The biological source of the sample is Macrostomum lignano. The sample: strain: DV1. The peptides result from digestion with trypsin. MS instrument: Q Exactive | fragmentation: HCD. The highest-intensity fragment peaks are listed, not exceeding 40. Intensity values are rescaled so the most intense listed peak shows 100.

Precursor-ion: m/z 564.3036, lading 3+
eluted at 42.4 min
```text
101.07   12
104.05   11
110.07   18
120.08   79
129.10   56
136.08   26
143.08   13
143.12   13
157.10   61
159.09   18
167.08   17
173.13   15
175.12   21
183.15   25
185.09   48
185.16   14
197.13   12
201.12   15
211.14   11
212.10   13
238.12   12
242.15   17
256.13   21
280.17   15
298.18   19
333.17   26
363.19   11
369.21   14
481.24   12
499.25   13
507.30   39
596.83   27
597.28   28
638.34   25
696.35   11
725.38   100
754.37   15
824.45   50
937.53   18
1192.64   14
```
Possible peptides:
  SPLSNPSALVSMGFRK, 98%
Chemical formula: C74H123N21O22S; Monoisotopic mass: 1689.8872 Da; Error: +1.0 ppm; Share of listed intensity explained: 77%; Cleavages seen: 8 of 15; Residues whose order the peaks leave open: S1-P2, S4-N5, P6-A8, G13-K16
Interpreted peaks:
* 104.05 = Imm-M
* 120.08 = Imm-F
* 129.10 = y1-H2O
* 157.10 = a2
* 167.08 = b2-H2O
* 173.13 = int(LS-CO)
* 183.15 = int(PL-CO)
* 185.09 = b2
* 201.12 = int(LS)
* 211.14 = int(PL)
* 212.10 = int(NP)
* 238.12 = int(PSA-H2O)
* 256.13 = int(PSA)
* 280.17 = b3-H2O
* 298.18 = b3
* 363.19 = y6 2+
* 369.21 = int(PSAL)
* 481.24 = b5-H2O
* 499.25 = b5
* 507.30 = y4
* 596.83 = y11 2+
* 638.34 = y5
* 725.38 = y6
* 754.37 = b8
* 824.45 = y7
* 937.53 = y8
* 1192.64 = y11